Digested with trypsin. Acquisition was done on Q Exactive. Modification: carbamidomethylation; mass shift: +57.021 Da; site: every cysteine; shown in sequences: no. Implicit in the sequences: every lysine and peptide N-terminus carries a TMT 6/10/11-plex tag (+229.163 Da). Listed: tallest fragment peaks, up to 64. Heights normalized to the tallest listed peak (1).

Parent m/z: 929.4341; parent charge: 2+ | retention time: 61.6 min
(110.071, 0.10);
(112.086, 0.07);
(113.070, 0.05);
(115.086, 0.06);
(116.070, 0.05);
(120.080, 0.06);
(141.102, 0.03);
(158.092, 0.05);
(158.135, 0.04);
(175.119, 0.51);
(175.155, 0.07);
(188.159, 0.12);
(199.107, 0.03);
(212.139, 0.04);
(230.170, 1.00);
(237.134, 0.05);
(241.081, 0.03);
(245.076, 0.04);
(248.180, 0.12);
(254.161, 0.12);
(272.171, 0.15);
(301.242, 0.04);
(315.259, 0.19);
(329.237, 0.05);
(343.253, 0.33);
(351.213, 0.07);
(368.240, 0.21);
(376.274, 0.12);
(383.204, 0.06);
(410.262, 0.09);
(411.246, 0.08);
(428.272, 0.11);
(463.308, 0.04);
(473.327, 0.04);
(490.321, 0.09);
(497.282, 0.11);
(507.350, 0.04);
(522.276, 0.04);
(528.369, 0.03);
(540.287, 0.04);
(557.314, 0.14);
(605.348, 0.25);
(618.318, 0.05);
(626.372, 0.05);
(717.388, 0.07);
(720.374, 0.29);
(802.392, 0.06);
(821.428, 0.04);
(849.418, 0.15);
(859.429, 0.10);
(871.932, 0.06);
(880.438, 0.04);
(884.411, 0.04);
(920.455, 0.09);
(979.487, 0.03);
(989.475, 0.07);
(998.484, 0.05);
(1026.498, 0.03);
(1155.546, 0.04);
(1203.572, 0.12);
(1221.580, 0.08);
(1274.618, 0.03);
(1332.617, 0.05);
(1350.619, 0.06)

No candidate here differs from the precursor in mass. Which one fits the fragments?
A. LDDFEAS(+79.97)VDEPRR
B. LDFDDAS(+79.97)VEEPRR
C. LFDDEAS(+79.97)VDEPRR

Best fit: C

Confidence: 99%
Marked peaks: 112.086 = Imm-R-NH3; 120.080 = Imm-F; 158.092 = y1-NH3; 175.119 = y1; 230.170 = whole tag; 245.076 = int. DE; 254.161 = int. PR; 315.259 = a1; 343.253 = b1; 383.204 = int. EPR; 410.262 = y3-H2O; 411.246 = y3-NH3; 428.272 = y3; 490.321 = b2; 540.287 = y4-NH3; 557.314 = y4; 605.348 = b3; 720.374 = b4; 849.418 = b5; 880.438 = p-H3PO4++; 920.455 = b6; 989.475 = b7-H3PO4; 1155.546 = y10-H3PO4; 1203.572 = b9-H3PO4; 1332.617 = b10-H3PO4